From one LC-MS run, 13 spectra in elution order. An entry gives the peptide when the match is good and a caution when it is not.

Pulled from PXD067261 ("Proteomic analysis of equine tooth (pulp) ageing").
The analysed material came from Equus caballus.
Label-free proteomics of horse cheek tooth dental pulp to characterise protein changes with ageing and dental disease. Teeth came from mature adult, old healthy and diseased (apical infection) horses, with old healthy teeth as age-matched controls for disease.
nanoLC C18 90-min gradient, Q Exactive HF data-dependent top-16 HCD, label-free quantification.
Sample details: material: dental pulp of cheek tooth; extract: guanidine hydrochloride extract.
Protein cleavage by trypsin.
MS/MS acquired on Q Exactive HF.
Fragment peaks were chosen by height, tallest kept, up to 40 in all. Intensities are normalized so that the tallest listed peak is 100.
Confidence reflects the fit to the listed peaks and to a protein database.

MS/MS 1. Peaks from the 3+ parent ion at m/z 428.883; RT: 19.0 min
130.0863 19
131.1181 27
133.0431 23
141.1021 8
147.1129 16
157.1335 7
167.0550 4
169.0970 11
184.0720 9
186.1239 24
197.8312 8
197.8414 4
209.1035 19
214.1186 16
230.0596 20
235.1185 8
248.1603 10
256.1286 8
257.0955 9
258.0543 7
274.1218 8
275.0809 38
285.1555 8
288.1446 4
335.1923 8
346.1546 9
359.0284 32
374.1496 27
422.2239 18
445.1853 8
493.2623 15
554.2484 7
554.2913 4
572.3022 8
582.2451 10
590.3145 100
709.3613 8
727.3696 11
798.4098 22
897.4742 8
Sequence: IC[Carbamidomethyl]NVAHPASSTK
Assignment confidence: firm
Alternative assignments: none
Mods: carbamidomethylation on C2
Calculated monoisotopic mass: 1283.6292 Da
Fragment matches: 130.0863 [y1-NH3]; 133.0431 [imm. C(cam)]; 141.1021 [internal PA-CO]; 147.1129 [y1]; 169.0970 [internal PA]; 186.1239 [internal NV-CO]; 209.1035 [internal AH]; 214.1186 [internal NV]; 235.1185 [internal HP]; 248.1603 [y2]; 256.1286 [internal PAS]; 274.1218 [b2]; 275.0809 [internal C[Carbamidomethyl]N]; 285.1555 [internal NVA]; 335.1923 [y3]; 374.1496 [internal C[Carbamidomethyl]NV]; 422.2239 [y4]; 445.1853 [internal C[Carbamidomethyl]NVA]; 493.2623 [y5]; 572.3022 [y6-H2O]; 590.3145 [y6]; 709.3613 [y7-H2O]; 727.3696 [y7]; 798.4098 [y8]; 897.4742 [y9]

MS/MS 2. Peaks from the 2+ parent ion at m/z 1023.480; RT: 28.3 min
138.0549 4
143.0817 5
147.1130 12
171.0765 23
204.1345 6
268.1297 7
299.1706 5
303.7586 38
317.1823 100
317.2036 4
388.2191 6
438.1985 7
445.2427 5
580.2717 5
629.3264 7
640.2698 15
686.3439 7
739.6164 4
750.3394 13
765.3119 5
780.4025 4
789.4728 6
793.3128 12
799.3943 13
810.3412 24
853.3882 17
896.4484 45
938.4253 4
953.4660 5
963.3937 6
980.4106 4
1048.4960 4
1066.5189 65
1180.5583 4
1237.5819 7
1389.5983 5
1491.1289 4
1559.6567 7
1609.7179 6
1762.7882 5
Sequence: GLP[Oxidation]GPP[Oxidation]GSNGNP[Oxidation]GPP[Oxidation]GPSGAP[Oxidation]GK
Assignment confidence: fair
Alternative assignments: GLP[Oxidation]GP[Oxidation]PGSNGNP[Oxidation]GPP[Oxidation]GPSGAP[Oxidation]GK (speculative)
Too few site-determining ions to place the modification firmly.
Fragment matches, assuming the first: 143.0817 [internal P[Oxidation]G-CO]; 147.1130 [y1]; 171.0765 [internal P[Oxidation]G]; 204.1345 [y2]; 268.1297 [internal P[Oxidation]GP]; 299.1706 [y3-H2O]; 317.1823 [y3]; 388.2191 [y4]; 438.1985 [internal P[Oxidation]GPP[Oxidation]G]; 445.2427 [y5]; 629.3264 [y7]; 686.3439 [y8]; 799.3943 [y9]; 853.3882 [y19²⁺]; 896.4484 [y10]; 938.4253 [y21²⁺]; 953.4660 [y11]; 1066.5189 [y12]; 1180.5583 [y13]; 1237.5819 [y14]; 1762.7882 [y20]

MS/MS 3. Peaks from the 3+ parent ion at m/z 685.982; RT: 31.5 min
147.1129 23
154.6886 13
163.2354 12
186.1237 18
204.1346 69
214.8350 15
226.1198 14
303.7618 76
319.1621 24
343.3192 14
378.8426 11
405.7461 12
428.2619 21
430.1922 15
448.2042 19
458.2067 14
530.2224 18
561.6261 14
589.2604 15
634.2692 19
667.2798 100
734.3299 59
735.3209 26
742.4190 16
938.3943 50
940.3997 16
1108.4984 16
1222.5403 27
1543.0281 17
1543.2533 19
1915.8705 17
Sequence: DEERHVGDLGNVTADEN[Deamidated]GK
Assignment confidence: firm
Alternative assignments: none
Mods: deamidation on N17
Calculated monoisotopic mass: 2054.9141 Da
Organism: Equus caballus
Fragment matches: 147.1129 [y1]; 186.1237 [y2-H2O]; 204.1346 [y2]; 319.1621 [y3]; 430.1922 [y4-H2O]; 448.2042 [y4]; 530.2224 [b4]; 634.2692 [y6]; 667.2798 [b5]; 735.3209 [y7]; 938.3943 [b8]; 1108.4984 [b10]; 1222.5403 [b11]

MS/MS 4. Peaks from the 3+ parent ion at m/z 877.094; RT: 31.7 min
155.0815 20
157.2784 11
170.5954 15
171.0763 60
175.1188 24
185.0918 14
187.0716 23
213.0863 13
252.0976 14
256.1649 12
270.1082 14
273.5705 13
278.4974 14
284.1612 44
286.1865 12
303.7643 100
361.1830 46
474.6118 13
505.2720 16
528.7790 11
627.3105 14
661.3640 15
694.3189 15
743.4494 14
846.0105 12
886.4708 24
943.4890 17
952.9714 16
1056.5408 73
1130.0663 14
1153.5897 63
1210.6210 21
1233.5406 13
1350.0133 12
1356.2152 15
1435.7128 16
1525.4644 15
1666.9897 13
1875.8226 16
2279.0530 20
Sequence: no peptide assigned

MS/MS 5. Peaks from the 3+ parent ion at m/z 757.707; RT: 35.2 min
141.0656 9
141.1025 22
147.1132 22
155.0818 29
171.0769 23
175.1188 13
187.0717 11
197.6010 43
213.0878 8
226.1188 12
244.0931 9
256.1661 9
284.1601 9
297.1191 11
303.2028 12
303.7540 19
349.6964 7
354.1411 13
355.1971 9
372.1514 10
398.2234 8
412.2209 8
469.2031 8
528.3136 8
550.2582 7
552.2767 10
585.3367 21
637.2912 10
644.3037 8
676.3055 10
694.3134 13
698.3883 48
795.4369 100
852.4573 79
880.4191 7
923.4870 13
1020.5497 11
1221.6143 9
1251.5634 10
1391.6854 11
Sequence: GEGGAP[Oxidation]GIAGPP[Oxidation]GGSGPAGPP[Oxidation]GPQGVK
Assignment confidence: fair
Alternative assignments: none
Fragment matches: 147.1132 [y1]; 155.0818 [internal GP]; 171.0769 [internal P[Oxidation]G]; 187.0717 [b2]; 226.1188 [internal PQ]; 244.0931 [b3]; 284.1601 [internal P[Oxidation]GI]; 303.2028 [y3]; 349.6964 [y7²⁺]; 354.1411 [b5-H2O]; 355.1971 [internal AP[Oxidation]GI]; 372.1514 [b5]; 398.2234 [y8²⁺]; 412.2209 [internal P[Oxidation]GIAG]; 469.2031 [internal PP[Oxidation]GGSG]; 528.3136 [y5]; 552.2767 [internal P[Oxidation]GPQGV]; 585.3367 [y6]; 637.2912 [b8-H2O]; 698.3883 [y7]; 795.4369 [y8]; 852.4573 [y9]; 880.4191 [b11]; 923.4870 [y10]; 1020.5497 [y11]; 1221.6143 [y14]; 1251.5634 [b16]; 1391.6854 [y16]

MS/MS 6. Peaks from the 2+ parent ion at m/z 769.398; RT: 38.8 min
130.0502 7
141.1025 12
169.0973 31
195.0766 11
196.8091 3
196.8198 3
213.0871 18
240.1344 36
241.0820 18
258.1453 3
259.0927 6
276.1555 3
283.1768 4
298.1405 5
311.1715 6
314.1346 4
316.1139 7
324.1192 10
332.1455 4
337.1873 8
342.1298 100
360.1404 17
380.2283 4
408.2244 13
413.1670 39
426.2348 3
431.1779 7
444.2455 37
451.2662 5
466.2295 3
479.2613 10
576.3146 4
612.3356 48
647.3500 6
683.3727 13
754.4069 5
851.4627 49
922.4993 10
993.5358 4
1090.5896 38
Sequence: PAAPAPEPEARM[Oxidation]RK at M+1
Assignment confidence: speculative
Alternative assignments: none
Fragment matches: 141.1025 [a2]; 169.0973 [b2]; 240.1344 [b3]; 337.1873 [b4]; 380.2283 [a5]; 408.2244 [b5]

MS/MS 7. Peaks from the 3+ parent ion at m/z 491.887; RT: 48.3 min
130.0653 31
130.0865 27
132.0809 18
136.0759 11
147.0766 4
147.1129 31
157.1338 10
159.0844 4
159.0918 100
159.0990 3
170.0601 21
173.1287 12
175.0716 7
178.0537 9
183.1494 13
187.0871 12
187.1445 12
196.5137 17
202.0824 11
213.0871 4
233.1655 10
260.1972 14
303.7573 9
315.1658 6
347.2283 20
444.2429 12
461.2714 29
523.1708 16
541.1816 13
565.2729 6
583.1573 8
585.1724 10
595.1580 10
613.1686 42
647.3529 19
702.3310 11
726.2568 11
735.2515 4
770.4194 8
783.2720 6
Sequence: SSSDPDLTWNSLK plus an aluminium ion in place of three protons (+23.958 Da), site not determined
Assignment confidence: good
Alternative assignments: none
Fragment matches: 130.0865 [y1-NH3]; 147.0766 [a2]; 147.1129 [y1]; 159.0918 [imm. W]; 175.0716 [b2]; 202.0824 [internal NS]; 213.0871 [internal PD]; 260.1972 [y2]; 315.1658 [internal NSL]; 347.2283 [y3]; 444.2429 [y4-NH3]; 461.2714 [y4]; 585.1724 [a6]; 595.1580 [b6-H2O]; 613.1686 [b6]; 647.3529 [y5]; 726.2568 [b7]

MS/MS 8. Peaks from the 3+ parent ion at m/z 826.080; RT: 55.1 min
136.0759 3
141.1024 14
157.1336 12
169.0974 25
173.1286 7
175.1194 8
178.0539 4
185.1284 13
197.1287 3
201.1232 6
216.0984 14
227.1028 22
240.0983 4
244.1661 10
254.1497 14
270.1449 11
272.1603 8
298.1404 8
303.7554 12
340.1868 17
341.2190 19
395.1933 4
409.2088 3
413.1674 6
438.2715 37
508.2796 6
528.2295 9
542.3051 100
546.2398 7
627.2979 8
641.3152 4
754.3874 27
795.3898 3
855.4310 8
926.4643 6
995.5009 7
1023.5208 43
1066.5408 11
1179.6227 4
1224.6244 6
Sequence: LSDETLPAPELSAEPATPDPAAGAR
Assignment confidence: good
Alternative assignments: none
Mods: none
Calculated monoisotopic mass: 2475.2129 Da
Organism: Equus caballus
Fragment matches: 141.1024 [internal PA-CO]; 169.0974 [internal PA]; 173.1286 [a2]; 175.1194 [y1]; 201.1232 [b2]; 227.1028 [internal PE]; 254.1497 [internal LSA-H2O]; 270.1449 [internal PAT]; 272.1603 [internal LSA]; 298.1404 [b3-H2O]; 340.1868 [internal PEL]; 395.1933 [internal PAPE]; 508.2796 [internal PAPEL]; 528.2295 [b5-H2O]; 542.3051 [y6]; 546.2398 [b5]; 627.2979 [internal PELSAE]; 641.3152 [b6-H2O]; 754.3874 [y8]; 855.4310 [y9]; 926.4643 [y10]; 1023.5208 [y11]

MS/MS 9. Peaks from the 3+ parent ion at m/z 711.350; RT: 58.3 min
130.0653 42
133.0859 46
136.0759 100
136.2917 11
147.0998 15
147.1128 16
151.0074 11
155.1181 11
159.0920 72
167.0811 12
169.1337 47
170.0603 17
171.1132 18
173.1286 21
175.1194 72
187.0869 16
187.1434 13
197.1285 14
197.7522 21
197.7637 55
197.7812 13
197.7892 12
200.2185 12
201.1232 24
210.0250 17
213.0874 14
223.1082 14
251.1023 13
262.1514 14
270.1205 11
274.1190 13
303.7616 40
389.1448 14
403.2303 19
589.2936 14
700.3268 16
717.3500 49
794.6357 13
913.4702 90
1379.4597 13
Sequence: VTENTATISWDPVQADIDR at M+1
Assignment confidence: good
Alternative assignments: none
Mods: none
Calculated monoisotopic mass: 2130.0229 Da
Organism: Equus caballus
Fragment matches: 159.0920 [imm. W]; 173.1286 [a2]; 175.1194 [y1]; 201.1232 [b2]; 389.1448 [internal SWD]; 403.2303 [y3]; 589.2936 [y5]; 717.3500 [b7]; 913.4702 [y8]

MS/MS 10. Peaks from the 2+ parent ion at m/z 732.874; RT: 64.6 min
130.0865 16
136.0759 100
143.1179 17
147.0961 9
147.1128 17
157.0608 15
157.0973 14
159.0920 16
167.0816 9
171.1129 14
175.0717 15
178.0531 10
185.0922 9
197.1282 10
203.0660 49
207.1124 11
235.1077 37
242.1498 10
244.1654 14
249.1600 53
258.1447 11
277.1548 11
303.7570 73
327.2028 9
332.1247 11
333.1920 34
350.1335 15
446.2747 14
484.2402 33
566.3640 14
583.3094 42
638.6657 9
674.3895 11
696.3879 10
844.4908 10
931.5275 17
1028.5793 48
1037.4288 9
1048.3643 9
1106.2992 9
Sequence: SDFSPSGLEVIWK
Assignment confidence: firm
Alternative assignments: none
Mods: none
Calculated monoisotopic mass: 1463.7296 Da
Fragment matches: 130.0865 [y1-NH3]; 147.1128 [y1]; 159.0920 [imm. W]; 175.0717 [a2]; 203.0660 [b2]; 258.1447 [internal SGL]; 332.1247 [b3-H2O]; 333.1920 [y2]; 350.1335 [b3]; 446.2747 [y3]; 484.2402 [internal PSGLE]; 583.3094 [internal PSGLEV]; 674.3895 [y5]; 844.4908 [y7]; 931.5275 [y8]; 1028.5793 [y9]

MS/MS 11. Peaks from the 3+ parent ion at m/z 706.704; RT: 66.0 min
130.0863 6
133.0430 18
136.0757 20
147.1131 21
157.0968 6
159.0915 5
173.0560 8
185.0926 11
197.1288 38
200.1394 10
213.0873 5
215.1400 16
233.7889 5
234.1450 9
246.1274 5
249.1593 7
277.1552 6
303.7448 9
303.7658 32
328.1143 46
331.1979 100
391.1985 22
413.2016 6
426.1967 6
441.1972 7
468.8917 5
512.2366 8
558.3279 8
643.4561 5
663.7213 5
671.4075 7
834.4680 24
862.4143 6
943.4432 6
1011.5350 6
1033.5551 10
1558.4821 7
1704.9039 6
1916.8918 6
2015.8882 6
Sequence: LTVPDDIAANC[Carbamidomethyl]IYLNIPSK at M+1
Assignment confidence: good
Alternative assignments: none
Mods: carbamidomethylation on C11
Calculated monoisotopic mass: 2116.0874 Da
Organism: Equus caballus
Fragment matches: 130.0863 [y1-NH3]; 133.0430 [imm. C(cam)]; 136.0757 [imm. Y]; 147.1131 [y1]; 157.0968 [y3-H2O²⁺]; 185.0926 [internal PS]; 197.1288 [b2-H2O]; 213.0873 [internal PD]; 215.1400 [b2]; 234.1450 [y2]; 249.1593 [internal IY-CO]; 277.1552 [internal IY]; 328.1143 [internal PDD]; 331.1979 [y3]; 391.1985 [internal YLN]; 413.2016 [internal TVPD]; 441.1972 [internal PDDI]; 512.2366 [internal PDDIA]; 558.3279 [y5]; 671.4075 [y6]; 834.4680 [y7]

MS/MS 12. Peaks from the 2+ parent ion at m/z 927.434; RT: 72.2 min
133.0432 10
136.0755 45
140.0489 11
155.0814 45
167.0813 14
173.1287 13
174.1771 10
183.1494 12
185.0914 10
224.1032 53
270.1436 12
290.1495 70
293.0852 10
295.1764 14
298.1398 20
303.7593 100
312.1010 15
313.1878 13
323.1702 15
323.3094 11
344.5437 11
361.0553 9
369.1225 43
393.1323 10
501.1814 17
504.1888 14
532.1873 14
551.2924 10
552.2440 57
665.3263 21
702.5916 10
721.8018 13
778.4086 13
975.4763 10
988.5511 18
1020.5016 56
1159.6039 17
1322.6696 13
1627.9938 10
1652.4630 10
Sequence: C[Pyro-carbamidomethyl]APGYYGNPLLIGSTC[Carbamidomethyl]K
Assignment confidence: fair
Alternative assignments: none
Fragment matches: 133.0432 [imm. C(cam)]; 136.0755 [imm. Y]; 312.1010 [b3]; 369.1225 [b4]; 504.1888 [a5]; 532.1873 [b5]; 552.2440 [y5]; 665.3263 [y6]; 778.4086 [y7]; 988.5511 [y9]; 1159.6039 [y11]; 1322.6696 [y12]

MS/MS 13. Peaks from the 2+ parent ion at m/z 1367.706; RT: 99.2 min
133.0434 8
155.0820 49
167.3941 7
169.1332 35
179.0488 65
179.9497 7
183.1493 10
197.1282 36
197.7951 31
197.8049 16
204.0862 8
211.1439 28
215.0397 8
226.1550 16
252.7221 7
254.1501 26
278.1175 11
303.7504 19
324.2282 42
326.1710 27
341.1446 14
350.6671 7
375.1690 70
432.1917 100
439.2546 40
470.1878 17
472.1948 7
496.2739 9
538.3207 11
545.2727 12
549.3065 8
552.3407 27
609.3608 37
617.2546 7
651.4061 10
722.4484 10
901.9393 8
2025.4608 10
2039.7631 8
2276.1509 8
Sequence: LPIIDVAPLDIGAPDQEFGIDIGPVC[Carbamidomethyl]
Assignment confidence: good
Alternative assignments: none
Mods: carbamidomethylation on C26
Calculated monoisotopic mass: 2733.3935 Da
Organism: Equus caballus
Fragment matches: 133.0434 [imm. C(cam)]; 155.0820 [internal GP]; 169.1332 [internal PV-CO]; 179.0488 [y1]; 183.1493 [a2]; 197.1282 [internal PV]; 211.1439 [b2]; 254.1501 [internal GPV]; 278.1175 [y2]; 324.2282 [b3]; 326.1710 [internal PLD]; 341.1446 [internal PDQ]; 375.1690 [y3]; 432.1917 [y4]; 439.2546 [internal PIID]; 470.1878 [internal PDQE]; 496.2739 [internal PLDIG]; 538.3207 [internal PIIDV]; 545.2727 [y5]; 552.3407 [b5]; 609.3608 [internal PIIDVA]; 617.2546 [internal PDQEF]; 651.4061 [b6]; 722.4484 [b7]